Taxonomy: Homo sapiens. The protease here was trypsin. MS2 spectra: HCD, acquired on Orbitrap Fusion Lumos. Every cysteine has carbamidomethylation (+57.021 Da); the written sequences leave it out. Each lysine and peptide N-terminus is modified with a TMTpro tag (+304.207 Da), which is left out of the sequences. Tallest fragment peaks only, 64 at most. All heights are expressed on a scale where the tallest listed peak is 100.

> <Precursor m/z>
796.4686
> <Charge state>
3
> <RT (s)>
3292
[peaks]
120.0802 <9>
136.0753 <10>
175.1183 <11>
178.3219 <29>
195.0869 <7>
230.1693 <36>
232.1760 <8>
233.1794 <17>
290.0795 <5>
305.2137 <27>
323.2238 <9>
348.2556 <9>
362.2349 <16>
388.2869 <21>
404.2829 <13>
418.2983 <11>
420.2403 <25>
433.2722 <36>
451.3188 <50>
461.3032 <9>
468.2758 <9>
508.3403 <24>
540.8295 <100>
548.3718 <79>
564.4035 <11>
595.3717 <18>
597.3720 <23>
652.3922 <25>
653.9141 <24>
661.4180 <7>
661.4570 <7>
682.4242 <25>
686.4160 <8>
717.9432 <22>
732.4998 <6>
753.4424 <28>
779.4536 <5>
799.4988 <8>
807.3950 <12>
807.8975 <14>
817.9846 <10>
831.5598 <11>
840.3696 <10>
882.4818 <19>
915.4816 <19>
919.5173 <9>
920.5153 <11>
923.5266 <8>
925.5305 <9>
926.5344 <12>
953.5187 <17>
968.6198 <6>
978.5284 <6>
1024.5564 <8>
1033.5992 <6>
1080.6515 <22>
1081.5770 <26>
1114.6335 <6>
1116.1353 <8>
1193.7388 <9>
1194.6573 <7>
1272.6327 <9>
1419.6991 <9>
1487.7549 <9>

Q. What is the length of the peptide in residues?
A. Residues: 15.

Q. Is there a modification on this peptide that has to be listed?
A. None to report.

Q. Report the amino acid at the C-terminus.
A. Lysine, symbol K.

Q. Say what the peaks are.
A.
451.3188	y1 +K
508.3403	y2 +G
595.3717	y3 +S
652.3922	y4 +G
753.4424	y5 +T
882.4818	y6 +E
953.5187	y7 +A
1024.5564	y8 +A
1081.5770	y9 +G
1194.6573	y10 +L
420.2403	b1 +D
1080.6515	b4 +KLD
540.8295	b4^2
1193.7388	b5 +I
597.3720	b5^2
653.9141	b6^2 +L
682.4242	b7^2 +G
717.9432	b8^2 +A
817.9846	b10^2 +AE
661.4180	KLD internal
305.2137	intact tag

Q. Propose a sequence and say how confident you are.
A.
#1 DKLDILGAAETGSGK, probability 0.99
Probably co-isolated: GAPPSSNIEDFHGLLPK (3+, m/z 796.44): b2 433.2722, y2 548.3718, y3 661.4570, y5 831.5598, b7 915.4816, y6 968.6198, b10 1272.6327, b11 1419.6991